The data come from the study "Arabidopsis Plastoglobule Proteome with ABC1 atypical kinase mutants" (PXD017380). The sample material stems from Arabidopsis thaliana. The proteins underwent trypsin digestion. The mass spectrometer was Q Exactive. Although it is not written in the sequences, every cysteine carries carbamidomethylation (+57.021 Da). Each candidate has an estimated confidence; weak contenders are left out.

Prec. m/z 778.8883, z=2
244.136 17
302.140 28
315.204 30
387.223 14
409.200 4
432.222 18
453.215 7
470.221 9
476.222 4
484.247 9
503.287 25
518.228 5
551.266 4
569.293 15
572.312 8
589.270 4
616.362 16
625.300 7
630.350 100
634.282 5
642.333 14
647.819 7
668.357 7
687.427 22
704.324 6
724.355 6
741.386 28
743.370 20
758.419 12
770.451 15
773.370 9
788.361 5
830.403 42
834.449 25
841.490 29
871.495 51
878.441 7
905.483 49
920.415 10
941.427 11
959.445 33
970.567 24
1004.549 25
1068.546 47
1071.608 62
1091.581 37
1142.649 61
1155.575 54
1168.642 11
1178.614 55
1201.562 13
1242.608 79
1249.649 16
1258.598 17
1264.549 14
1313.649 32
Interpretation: ATAASSYAM[Oxidation]ALADVAK
Assignment confidence: 99%
Runners-up: none
PTMs: oxidation on M9
Calculated mass: 1555.7552 Da
Error: +4.4 ppm
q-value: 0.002
Residues whose order the peaks leave open: T2-A3, M9-A10, A12-K16
Annotation: 503.287 (y5), 569.293 (y11-18^2), 616.362 (y6), 634.282 (b7-18), 743.370 (y15^2), 770.451 (y8-64), 834.449 (y8), 905.483 (y9), 1004.549 (y10-64), 1068.546 (y10), 1091.581 (y11-64), 1155.575 (y11), 1178.614 (y12-64), 1242.608 (y12), 1249.649 (y13-64), 1313.649 (y13)